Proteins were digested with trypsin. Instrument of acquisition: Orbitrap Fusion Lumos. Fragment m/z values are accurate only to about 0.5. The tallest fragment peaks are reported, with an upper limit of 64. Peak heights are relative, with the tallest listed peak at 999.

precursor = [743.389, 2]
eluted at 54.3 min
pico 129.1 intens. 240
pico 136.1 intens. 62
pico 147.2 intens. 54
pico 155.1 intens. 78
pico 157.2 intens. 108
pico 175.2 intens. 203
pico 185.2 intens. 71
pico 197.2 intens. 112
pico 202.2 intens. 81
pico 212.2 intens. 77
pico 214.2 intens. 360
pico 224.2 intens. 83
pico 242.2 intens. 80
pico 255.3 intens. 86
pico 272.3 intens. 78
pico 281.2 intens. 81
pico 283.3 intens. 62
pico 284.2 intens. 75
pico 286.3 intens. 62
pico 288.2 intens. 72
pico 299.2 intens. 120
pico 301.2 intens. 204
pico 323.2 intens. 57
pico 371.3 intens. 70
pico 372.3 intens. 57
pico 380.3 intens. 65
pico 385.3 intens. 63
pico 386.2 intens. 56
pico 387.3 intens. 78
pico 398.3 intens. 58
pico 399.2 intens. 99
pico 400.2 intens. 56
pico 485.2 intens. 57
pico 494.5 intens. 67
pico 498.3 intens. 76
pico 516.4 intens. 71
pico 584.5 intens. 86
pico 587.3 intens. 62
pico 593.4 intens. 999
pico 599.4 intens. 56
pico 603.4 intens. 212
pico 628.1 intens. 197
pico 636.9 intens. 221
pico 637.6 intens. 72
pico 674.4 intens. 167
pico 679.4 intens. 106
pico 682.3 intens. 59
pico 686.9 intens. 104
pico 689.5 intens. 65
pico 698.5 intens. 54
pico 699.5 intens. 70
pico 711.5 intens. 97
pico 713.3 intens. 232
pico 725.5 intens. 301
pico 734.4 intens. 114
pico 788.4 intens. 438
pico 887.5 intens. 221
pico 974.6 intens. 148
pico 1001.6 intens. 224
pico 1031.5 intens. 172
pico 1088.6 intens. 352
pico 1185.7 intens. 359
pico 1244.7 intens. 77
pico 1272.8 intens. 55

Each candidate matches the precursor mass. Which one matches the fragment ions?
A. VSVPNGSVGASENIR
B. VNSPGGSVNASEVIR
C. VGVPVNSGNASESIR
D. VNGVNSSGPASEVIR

Answer: B, VNSPGGSVNASEVIR.

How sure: near certain
Annotation: y1-H2O = 157.2, y1 = 175.2, b2-NH3 = 197.2, b2 = 214.2, b3-H2O = 283.3, b3-NH3 = 284.2, y2 = 288.2, b3 = 301.2, b4-H2O = 380.3, y3 = 387.3, b4 = 398.3, y4-H2O = 498.3, y12-H2O^2+ = 584.5, y12^2+ = 593.4, b7 = 599.4, y5 = 603.4, y13-H2O^2+ = 628.1, y13^2+ = 636.9, y6 = 674.4, b8 = 698.5, precursor-H2O^2+ = 734.4, y7 = 788.4, y8 = 887.5, y9 = 974.6, y10 = 1031.5, y11 = 1088.6, y12 = 1185.7, y13 = 1272.8